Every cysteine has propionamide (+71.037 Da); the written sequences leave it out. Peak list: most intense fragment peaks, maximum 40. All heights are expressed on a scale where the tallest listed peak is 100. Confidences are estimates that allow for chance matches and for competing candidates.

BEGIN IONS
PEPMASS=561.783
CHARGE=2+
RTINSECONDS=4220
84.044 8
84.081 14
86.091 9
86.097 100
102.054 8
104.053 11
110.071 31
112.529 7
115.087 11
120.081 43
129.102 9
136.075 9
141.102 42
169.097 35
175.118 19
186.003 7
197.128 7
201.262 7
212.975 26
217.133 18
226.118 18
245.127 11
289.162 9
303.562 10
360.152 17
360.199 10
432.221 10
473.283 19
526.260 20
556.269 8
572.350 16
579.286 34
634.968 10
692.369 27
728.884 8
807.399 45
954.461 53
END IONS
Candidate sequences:
  APFDLFE[Methyl]NR	high, 90%
Chemical formula: C52H75N13O15
Theoretical neutral mass: 1121.5506 Da
Explained intensity: 65%
Protein's organism: Bos taurus
Measured neutral mass: 1121.551 Da
Stretches of unproven order: none
Identified fragments: Imm-L/I (86.097), Imm-F (120.081), a2 (141.102), b2 (169.097), y1 (175.118), internal PF-CO (217.133), internal PF (245.127), y2 (289.162), internal PFD (360.152), y3 (432.221), y8++ (526.260), y4 (579.286), y5 (692.369), y6 (807.399), y7 (954.461)

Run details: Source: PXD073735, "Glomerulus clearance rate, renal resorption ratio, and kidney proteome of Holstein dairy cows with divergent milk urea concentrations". Species: Bos taurus. Proteolysis: trypsin. The experiment used Q Exactive HF as its mass spectrometer.